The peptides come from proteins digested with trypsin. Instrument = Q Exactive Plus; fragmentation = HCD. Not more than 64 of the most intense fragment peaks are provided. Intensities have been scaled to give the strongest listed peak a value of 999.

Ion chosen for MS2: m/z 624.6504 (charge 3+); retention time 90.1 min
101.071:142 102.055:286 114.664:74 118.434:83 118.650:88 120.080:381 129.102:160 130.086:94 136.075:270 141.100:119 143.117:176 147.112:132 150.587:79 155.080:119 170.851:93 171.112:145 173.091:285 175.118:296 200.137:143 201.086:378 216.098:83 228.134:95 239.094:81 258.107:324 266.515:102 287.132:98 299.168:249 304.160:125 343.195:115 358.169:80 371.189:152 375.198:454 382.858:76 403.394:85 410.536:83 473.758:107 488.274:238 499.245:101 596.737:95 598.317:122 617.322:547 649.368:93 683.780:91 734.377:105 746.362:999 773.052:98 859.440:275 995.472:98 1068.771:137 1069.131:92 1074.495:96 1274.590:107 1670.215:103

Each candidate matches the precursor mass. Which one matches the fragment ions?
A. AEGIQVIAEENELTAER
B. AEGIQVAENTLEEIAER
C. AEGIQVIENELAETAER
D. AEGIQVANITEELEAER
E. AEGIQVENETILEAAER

Answer B: AEGIQVAENTLEEIAER. b and y ions matched in the spectrum: 8 for A, 12 for B, 8 for C, 10 for D and 8 for E.

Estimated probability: 0.99
Ion assignments: 175.118: y1; 304.160: y2; 375.198: y3; 488.274: y4; 617.322: y5; 746.362: y6; 859.440: y7; 201.086: b2; 258.107: b3; 371.189: b4; 499.245: b5; 598.317: b6; 287.132: y2-NH3; 358.169: y3-NH3; 995.472: b10-H2O; 173.091: a2; 343.195: a4; 143.117: int(GI-CO); 171.112: int(GI); 200.137: int(QV-CO); 216.098: int(NT); 228.134: int(QV); 299.168: int(GIQ); 101.071: imm(Q); 102.055: imm(E)